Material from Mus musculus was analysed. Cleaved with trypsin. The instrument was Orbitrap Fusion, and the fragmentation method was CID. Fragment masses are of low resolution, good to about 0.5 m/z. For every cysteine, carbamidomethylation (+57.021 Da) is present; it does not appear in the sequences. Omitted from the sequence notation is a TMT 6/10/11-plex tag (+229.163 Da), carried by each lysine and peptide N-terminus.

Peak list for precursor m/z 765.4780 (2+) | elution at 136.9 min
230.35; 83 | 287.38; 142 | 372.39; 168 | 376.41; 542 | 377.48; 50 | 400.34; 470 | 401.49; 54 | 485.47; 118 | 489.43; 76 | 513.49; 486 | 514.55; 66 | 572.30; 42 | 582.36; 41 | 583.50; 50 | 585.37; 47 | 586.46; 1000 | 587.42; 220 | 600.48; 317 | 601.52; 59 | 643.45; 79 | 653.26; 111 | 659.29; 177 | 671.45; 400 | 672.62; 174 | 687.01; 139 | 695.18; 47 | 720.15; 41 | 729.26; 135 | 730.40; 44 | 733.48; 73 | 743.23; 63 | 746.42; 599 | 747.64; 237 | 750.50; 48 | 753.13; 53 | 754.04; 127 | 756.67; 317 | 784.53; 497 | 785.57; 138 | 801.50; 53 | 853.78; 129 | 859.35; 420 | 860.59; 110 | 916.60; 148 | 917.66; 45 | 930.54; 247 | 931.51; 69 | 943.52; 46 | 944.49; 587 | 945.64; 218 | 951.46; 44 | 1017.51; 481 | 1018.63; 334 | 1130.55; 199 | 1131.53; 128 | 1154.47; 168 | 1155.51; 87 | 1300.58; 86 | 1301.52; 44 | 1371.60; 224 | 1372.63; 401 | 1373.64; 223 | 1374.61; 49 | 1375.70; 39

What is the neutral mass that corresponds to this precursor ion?
1528.941 Da. Working: subtract the proton mass 1.00728 from the m/z, then multiply by 2.

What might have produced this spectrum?
* GLISALCPLK (prob. 0.99)

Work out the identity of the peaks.
376.41 = y1, 489.43 = y2, 586.46 = y3, 746.42 = y4, 859.35 = y5, 930.54 = y6, 1017.51 = y7, 1130.55 = y8, 287.38 = b1, 400.34 = b2, 513.49 = b3, 600.48 = b4, 671.45 = b5, 784.53 = b6, 944.49 = b7, 1154.47 = b9, 582.36 = b4-18, 653.26 = b5-18, 372.39 = a2, 485.47 = a3, 572.30 = a4, 643.45 = a5, 916.60 = a7, 756.67 = parent-18^2+, 377.48 = y1 isotope, 401.49 = b2 isotope, 514.55 = b3 isotope, 587.42 = y3 isotope, 601.52 = b4 isotope, 672.62 = b5 isotope, 785.57 = b6 isotope, 931.51 = y6 isotope, 945.64 = b7 isotope, 1018.63 = y7 isotope, 1131.53 = y8 isotope, 1155.51 = b9 isotope

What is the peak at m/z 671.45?
m/z 671.45: b5, the first 5 residues (GLISA), charge 1+.

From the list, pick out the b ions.
b1, b2, b3, b4, b5, b6, b7 and b9.